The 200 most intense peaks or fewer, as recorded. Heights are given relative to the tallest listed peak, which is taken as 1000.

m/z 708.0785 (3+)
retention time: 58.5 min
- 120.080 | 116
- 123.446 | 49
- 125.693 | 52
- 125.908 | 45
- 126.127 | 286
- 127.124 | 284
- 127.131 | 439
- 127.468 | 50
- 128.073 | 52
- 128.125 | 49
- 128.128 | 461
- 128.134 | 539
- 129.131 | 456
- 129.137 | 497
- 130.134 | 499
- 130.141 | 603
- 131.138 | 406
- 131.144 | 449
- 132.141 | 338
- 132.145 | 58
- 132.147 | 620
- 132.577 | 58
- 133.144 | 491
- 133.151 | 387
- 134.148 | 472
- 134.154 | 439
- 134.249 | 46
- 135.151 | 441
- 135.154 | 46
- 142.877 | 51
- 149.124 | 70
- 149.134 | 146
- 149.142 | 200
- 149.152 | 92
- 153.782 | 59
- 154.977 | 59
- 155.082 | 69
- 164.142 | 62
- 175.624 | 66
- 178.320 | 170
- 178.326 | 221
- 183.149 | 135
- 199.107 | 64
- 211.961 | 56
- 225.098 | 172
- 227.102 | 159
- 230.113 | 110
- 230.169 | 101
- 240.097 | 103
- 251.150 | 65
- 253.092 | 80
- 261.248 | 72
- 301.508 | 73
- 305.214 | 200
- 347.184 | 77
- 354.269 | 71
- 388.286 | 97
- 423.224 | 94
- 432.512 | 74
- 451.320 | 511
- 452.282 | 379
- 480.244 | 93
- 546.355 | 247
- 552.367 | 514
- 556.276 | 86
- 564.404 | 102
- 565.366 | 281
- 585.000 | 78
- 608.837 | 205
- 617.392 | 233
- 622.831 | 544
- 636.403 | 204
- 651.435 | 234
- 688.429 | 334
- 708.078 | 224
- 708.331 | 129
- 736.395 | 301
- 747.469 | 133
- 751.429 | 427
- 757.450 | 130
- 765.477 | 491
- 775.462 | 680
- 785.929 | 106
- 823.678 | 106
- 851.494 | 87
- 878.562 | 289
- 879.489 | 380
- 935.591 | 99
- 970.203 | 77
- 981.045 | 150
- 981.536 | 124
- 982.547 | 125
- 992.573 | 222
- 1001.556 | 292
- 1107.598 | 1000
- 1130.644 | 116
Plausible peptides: {"[TMTpro]-FIADQLDHLNVTK[TMTpro]": "very likely"}
Mods: a TMTpro tag on the N-terminus and a TMTpro tag on K13
Molecular formula: C84[13C]14H158N20[15N]4O27
Calculated mass: 2121.2079 Da
Mass error: +2.7 ppm
Explained intensity: 71%
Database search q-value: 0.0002
From protein: Large ribosomal subunit protein mL63 (MRPL57, Q9BQC6)
Position in protein: 87-99
Stretches of unproven order: none
Peak annotations:
120.080	imm F
126.127	reporter ion
127.124	reporter ion
127.131	reporter ion
128.125	reporter ion
128.128	reporter ion
128.134	reporter ion
129.131	reporter ion
129.137	reporter ion
130.134	reporter ion
130.141	reporter ion
131.138	reporter ion
131.144	reporter ion
132.141	reporter ion
132.145	reporter ion
132.147	reporter ion
133.144	reporter ion
133.151	reporter ion
134.148	reporter ion
134.154	reporter ion
135.151	reporter ion
135.154	reporter ion
225.098	int(DH-CO)
251.150	int(HL)
253.092	int(DH)
305.214	intact tag
451.320	y1
452.282	b1
552.367	y2
565.366	b2
622.831	b8²⁺
636.403	b3
651.435	y3
708.078	parent³⁺
736.395	b10²⁺
747.469	y4-H2O
751.429	b4
765.477	y4
785.929	b11²⁺
851.494	a5
878.562	y5
879.489	b5
992.573	b6
1107.598	b7
1130.644	y7

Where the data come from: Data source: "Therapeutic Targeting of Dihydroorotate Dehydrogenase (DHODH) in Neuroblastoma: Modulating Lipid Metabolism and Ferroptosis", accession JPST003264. The sample was prepared from Homo sapiens. Cells lysed in SDC/SLS phase-transfer buffer, reduced, alkylated, Lys-C/trypsin digested, TMTpro 18-plex labelled, pooled, high-pH reversed-phase fractionated into 8 fractions; nano-LC C18 50 min gradient, Orbitrap Fusion Lumos DDA HCD MS2. Digestion was done with trypsin. Peptides were fragmented with HCD and the spectra were recorded on Orbitrap Fusion Lumos.